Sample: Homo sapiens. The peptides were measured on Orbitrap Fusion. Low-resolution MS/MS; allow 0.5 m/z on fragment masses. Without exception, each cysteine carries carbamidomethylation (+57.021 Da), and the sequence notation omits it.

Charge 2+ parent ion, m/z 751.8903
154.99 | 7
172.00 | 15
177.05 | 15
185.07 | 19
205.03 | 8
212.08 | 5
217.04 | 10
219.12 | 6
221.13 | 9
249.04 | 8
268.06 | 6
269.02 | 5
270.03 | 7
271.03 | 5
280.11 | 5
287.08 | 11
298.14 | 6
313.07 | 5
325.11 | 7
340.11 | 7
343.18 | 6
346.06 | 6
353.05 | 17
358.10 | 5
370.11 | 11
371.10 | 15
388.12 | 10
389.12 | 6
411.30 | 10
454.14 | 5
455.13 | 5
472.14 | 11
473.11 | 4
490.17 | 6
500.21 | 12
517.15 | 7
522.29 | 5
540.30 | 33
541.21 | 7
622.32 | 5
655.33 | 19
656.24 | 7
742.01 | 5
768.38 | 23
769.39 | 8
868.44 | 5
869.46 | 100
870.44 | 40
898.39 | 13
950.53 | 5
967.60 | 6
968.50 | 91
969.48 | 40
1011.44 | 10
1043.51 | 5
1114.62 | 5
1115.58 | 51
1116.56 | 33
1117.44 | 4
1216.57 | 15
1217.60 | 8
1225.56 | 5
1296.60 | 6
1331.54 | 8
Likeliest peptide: GNDTFVTLDEILR(+10), probability 0.99
Monoisotopic mass: 1501.7652 Da | Explained intensity: 71% | Bond coverage: 11 of 12 | Source protein: Double-strand break repair protein MRE11 (MRE11, P49959) | Organism: Homo sapiens | Neutral mass: 1501.766 Da | Order taken from the database: G1-N2
Marked peaks: 154.99 (b2-17), 172.00 (b2), 185.07 (y1), 270.03 (b3-17), 280.11 (y2-18), 287.08 (b3), 298.14 (y2), 370.11 (b4-18), 371.10 (b4-17), 388.12 (b4), 411.30 (y3), 517.15 (b5-18), 522.29 (y4-18), 540.30 (y4), 541.21 (y4 isotope), 655.33 (y5), 656.24 (y5 isotope), 768.38 (y6), 769.39 (y6 isotope), 869.46 (y7), 870.44 (y7 isotope), 950.53 (y8-18), 968.50 (y8), 969.48 (y8 isotope), 1115.58 (y9), 1116.56 (y9 isotope), 1216.57 (y10), 1217.60 (y10 isotope), 1331.54 (y11)